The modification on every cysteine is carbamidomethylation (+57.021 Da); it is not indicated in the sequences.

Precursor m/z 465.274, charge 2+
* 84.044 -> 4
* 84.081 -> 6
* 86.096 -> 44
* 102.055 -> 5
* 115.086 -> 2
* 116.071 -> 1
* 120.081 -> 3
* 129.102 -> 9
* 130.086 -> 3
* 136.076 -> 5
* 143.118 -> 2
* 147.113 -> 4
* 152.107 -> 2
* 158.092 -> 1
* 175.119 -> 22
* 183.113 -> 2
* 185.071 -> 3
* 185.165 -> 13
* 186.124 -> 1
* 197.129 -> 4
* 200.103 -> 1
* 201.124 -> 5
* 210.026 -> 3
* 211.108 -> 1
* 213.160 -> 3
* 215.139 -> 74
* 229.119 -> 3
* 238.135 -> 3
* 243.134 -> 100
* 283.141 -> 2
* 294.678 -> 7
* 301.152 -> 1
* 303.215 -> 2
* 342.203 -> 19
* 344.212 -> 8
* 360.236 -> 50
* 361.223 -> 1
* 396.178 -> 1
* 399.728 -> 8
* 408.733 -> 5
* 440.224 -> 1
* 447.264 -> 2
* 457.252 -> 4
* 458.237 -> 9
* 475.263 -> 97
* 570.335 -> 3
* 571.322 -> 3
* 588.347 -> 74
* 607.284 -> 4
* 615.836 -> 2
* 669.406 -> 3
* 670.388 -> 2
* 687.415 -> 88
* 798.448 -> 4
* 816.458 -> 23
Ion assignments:
  175.119 y1 +R
  303.215 y2 +K
  360.236 y3 +G
  475.263 y4 +N[+0.9840]
  238.135 y4++
  588.347 y5 +I
  294.678 y5++
  687.415 y6 +V
  344.212 y6++
  816.458 y7 +E
  408.733 y7++
  243.134 b2 +LE
  342.203 b3 +V
  158.092 y1-NH3
  457.252 y4-H2O
  458.237 y4-NH3
  571.322 y5-NH3
  670.388 y6-NH3
  798.448 y7-H2O
  399.728 y7-H2O++
  215.139 a2
  185.165 int(VI-CO)
  186.124 int(GK)
  201.124 int(EV-CO)
  211.108 int(EV-H2O)
  213.160 int(VI)
  229.119 int(EV)
  301.152 int(N[+0.9840]GK)
  84.044 imm E-H2O
  84.081 imm K-NH3
  86.096 imm L/I
  102.055 imm E
Ranked matches:
#1 LEVIN[+0.9840]GKR, probability 0.98
Mods: deamidation on N5 | Theoretical neutral mass: 928.5342 Da | From protein: Nuclear transport factor 2 domain-containing protein (KIW84_035797, A0A9D4Y338) | Neutral mass: 928.533 Da

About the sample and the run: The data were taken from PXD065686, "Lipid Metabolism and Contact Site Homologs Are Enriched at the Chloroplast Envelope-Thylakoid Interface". In terms of species, the sample is from Lathyrus oleraceus. Recorded for this sample: material: chloroplast membrane fraction; extract: sucrose gradient membrane fraction, in-gel tryptic digest. Peptides were produced with trypsin as the protease. The mass spectrometer was Orbitrap Eclipse.